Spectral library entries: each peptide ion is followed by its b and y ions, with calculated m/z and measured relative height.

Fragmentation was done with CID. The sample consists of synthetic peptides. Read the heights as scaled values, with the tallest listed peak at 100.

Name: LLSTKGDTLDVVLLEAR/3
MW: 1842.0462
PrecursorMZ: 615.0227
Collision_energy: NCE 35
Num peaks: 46
175.119 1 y1
227.175 5 b2
244.645 1 y4++
246.156 15 y2
272.179 1 b5++
301.187 4 y5++
314.207 3 b3
350.721 6 y6++
358.203 1 b7++
375.199 65 y3
400.255 4 y7++
415.255 1 b4
457.769 2 y8++
465.269 4 b9++
488.283 100 y4
514.311 3 y9++
522.782 19 b10++
543.350 7 b5
564.835 3 y10++
572.316 63 b11++
600.372 3 b6
601.367 82 y5
621.851 29 b12++
622.348 29 y11++
650.859 1 y12++
678.393 93 b13++
700.435 47 y6
715.398 3 b7
734.935 69 b14++
765.430 1 y14++
799.456 34 b15++
799.504 34 y7
808.946 42 y15++
816.446 4 b8
834.975 10 b16++
865.488 1 y16++
914.531 6 y8
929.530 7 b9
1027.615 1 y9
1044.557 8 b10
1128.662 1 y10
1143.626 11 b11
1242.694 4 b12
1243.689 3 y11
1300.711 1 y12
1355.778 1 b13

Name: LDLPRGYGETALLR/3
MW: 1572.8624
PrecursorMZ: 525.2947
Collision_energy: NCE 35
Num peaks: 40
175.119 1 y1
201.147 5 y3++
229.118 16 b2
236.666 1 y4++
287.190 5 y5++
288.203 6 y2
298.182 1 b5++
326.692 1 b6++
342.202 10 b3
351.711 1 y6++
380.222 1 y7++
401.287 18 y3
408.224 3 b7++
436.735 2 b8++
439.255 1 b4
472.324 17 y4
490.264 1 y9++
501.256 10 b9++
551.780 6 b10++
568.315 2 y10++
573.372 19 y5
587.299 7 b11++
595.356 1 b5
616.841 65 y11++
643.841 4 b12++
652.378 1 b6
673.383 100 y12++
700.383 1 b13++
702.414 2 y6
730.896 36 y13++
759.436 4 y7
815.441 3 b7
872.462 1 b8
922.499 1 y8
979.521 1 y9
1001.505 4 b9
1102.553 1 b10
1135.622 1 y10
1173.590 1 b11
1286.674 1 b12

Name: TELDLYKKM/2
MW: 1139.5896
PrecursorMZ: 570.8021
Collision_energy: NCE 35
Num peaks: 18
231.098 78 b2
278.153 30 y2
285.159 2 y4++
344.182 17 b3
399.215 2 y6++
406.248 32 y3
432.229 4 b7++
455.757 100 y7++
459.209 38 b4
496.277 33 b8++
520.278 17 y8++
682.396 44 y5
735.356 20 b6
797.423 60 y6
863.451 10 b7
910.507 93 y7
991.546 25 b8
1039.549 1 y8

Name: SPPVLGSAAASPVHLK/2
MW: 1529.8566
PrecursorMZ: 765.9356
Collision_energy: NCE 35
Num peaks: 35
260.197 2 y2
282.145 5 b3
381.213 13 b4
397.256 10 y3
447.264 2 y9++
494.297 35 b5
496.324 2 y4
519.291 1 y11++
551.319 13 b6
575.833 4 y12++
593.377 46 y5
625.367 1 y13++
636.341 5 b14++
638.351 9 b7
673.893 45 y14++
680.409 59 y6
692.883 7 b15++
709.388 29 b8
722.420 21 y15++
751.446 50 y7
780.425 20 b9
822.483 60 y8
851.462 28 b10
893.520 30 y9
938.494 21 b11
980.552 30 y10
1035.547 1 b12
1037.574 100 y11
1134.615 12 b13
1150.658 33 y12
1249.726 6 y13
1271.674 9 b14
1346.779 35 y14
1384.758 10 b15
1443.832 1 y15

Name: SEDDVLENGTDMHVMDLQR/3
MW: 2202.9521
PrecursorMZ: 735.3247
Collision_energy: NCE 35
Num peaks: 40
217.082 2 b2
266.148 1 y4++
303.178 1 y2
332.109 3 b3
381.202 1 y6++
416.262 4 y3
447.136 5 b4
449.732 1 y7++
515.252 7 y8++
531.289 2 y4
546.204 12 b5
572.766 5 y9++
623.289 5 y10++
651.800 8 y11++
659.288 8 b6
662.329 4 y5
708.822 31 y12++
722.288 1 b13++
761.397 1 y6
771.822 1 b14++
773.343 43 y13++
788.331 5 b7
829.885 100 y14++
837.343 1 b15++
879.419 17 y15++
894.856 1 b16++
898.456 2 y7
902.374 1 b8
936.933 15 y16++
959.395 1 b9
1015.427 1 b18++
1029.497 2 y8
1058.967 1 y18++
1060.443 1 b10
1144.524 1 y9
1175.470 1 b11
1245.571 1 y10
1306.510 1 b12
1416.636 1 y12
1545.678 1 y13

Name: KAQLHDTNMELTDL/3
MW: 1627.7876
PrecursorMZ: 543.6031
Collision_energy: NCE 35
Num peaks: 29
200.139 1 b2
221.145 1 b4++
247.129 7 y2
289.674 1 b5++
328.198 1 b3
347.188 1 b6++
348.177 4 y3
441.282 1 b4
454.733 1 b8++
461.261 5 y4
520.253 4 b9++
578.341 1 b5
584.774 6 b10++
590.303 1 y5
594.764 1 y10++
641.316 26 b11++
691.840 42 b12++
715.335 1 y12++
721.344 1 y6
749.354 100 b13++
794.416 1 b7
835.387 1 y7
908.458 1 b8
936.434 1 y8
1039.499 1 b9
1051.461 1 y9
1168.542 1 b10
1188.520 1 y10
1281.626 1 b11

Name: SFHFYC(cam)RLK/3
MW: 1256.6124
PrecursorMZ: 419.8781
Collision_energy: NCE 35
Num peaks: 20
147.113 1 y1
235.108 5 b2
260.121 1 b4++
260.197 1 y2
288.668 1 y4++
341.653 24 b5++
370.200 3 y5++
372.167 3 b3
416.298 1 y3
443.734 28 y6++
512.263 100 y7++
519.235 1 b4
556.261 5 b8++
576.329 2 y4
585.797 5 y8++
682.298 1 b5
739.392 2 y5
842.329 1 b6
886.460 1 y6
998.430 1 b7

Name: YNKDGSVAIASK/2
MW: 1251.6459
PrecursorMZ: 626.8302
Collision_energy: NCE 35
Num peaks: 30
234.145 9 y2
278.114 9 b2
294.689 1 y6++
305.182 19 y3
333.148 1 b6++
338.205 1 y7++
406.208 7 b3
418.201 9 b8++
418.266 9 y4
424.230 1 y9++
474.743 2 b9++
488.277 69 y10++
489.303 19 y5
510.261 3 b10++
521.235 24 b4
545.299 31 y11++
553.777 6 b11++
578.257 4 b5
588.372 8 y6
665.289 6 b6
675.404 6 y7
732.425 46 y8
764.357 12 b7
835.394 8 b8
847.452 100 y9
948.479 19 b9
975.547 30 y10
1019.516 14 b10
1089.590 4 y11
1106.548 11 b11

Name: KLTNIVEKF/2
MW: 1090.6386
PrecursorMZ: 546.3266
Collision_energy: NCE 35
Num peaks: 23
166.086 7 y1
229.142 2 b4++
242.186 8 b2
285.684 1 b5++
294.181 29 y2
318.192 1 y5++
335.218 1 b6++
343.234 4 b3
375.213 1 y6++
423.224 18 y3
425.737 1 y7++
457.277 4 b4
463.787 9 b8++
482.279 1 y8++
522.292 24 y4
570.361 23 b5
635.376 8 y5
669.429 53 b6
749.419 11 y6
798.472 100 b7
850.467 53 y7
926.567 29 b8
963.551 45 y8

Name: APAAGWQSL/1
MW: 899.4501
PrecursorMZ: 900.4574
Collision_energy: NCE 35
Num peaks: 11
311.171 4 b4
347.193 3 y3
368.193 6 b5
533.272 5 y4
554.272 65 b6
590.293 4 y5
661.330 23 y6
682.331 100 b7
732.367 11 y7
769.363 43 b8
829.420 16 y8

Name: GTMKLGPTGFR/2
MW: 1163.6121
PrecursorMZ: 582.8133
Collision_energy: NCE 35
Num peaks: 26
175.119 2 y1
266.152 1 b5++
289.158 1 y5++
290.117 2 b3
322.187 2 y2
343.189 1 b7++
374.211 1 y7++
379.209 5 y3
418.212 8 b4
422.223 2 b9++
438.259 19 y8++
480.257 3 y4
503.779 16 y9++
531.296 35 b5
554.303 49 y10++
577.309 20 y5
588.317 2 b6
634.331 100 y6
685.370 2 b7
747.415 70 y7
786.418 2 b8
843.439 2 b9
875.510 9 y8
990.508 4 b10
1006.550 2 y9
1107.598 1 y10